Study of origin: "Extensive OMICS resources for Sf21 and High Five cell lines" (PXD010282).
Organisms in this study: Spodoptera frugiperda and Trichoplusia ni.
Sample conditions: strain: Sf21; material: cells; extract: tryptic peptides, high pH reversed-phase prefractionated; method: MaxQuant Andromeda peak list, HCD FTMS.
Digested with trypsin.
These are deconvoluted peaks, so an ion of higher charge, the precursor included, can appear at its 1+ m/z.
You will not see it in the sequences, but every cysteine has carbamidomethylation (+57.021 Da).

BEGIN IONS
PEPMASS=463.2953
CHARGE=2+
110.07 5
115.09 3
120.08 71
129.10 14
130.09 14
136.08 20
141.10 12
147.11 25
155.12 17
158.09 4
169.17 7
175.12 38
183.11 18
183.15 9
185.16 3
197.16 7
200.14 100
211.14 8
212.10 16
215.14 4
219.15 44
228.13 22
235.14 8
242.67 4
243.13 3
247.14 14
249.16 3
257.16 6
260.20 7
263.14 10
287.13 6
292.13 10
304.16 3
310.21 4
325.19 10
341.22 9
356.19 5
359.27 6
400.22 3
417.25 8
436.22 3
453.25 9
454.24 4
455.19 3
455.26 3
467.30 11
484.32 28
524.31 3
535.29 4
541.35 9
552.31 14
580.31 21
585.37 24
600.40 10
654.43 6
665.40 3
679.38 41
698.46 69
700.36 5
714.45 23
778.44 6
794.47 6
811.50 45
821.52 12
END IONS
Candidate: NILTPIVR - fairly confident
Precursor neutral mass: 924.576 Da | Residues whose order the peaks leave open: N1-I2, P5-V7
Identified fragments:
y1-NH3	158.09
y1	175.12
a2	200.14
b2	228.13
y4++	242.67
y2-NH3	257.16
int PIV	310.21
b3	341.22
y4-NH3	467.30
y4	484.32
y5	585.37
y6	698.46